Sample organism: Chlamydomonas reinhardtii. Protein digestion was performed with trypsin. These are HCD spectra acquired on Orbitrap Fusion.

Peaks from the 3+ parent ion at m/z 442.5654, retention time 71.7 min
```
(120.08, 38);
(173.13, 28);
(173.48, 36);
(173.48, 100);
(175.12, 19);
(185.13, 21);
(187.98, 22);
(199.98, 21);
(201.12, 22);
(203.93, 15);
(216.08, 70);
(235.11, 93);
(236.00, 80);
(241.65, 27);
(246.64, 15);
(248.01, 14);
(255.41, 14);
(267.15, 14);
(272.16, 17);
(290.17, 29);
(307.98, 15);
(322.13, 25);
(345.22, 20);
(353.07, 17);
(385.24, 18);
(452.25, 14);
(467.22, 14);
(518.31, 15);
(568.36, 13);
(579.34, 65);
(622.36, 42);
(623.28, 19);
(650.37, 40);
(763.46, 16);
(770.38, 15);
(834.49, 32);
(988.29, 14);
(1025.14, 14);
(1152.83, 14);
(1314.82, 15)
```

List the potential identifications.
C[Carbamidomethyl]MSLALAPHGIR (almost certain)

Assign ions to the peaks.
y1 175.12 | y3 345.22 | y4^2 241.65 | y5 579.34 | y5^2 290.17 | y6 650.37 | y7 763.46 | y8 834.49 | int SLA 272.16 | int SLAL 385.24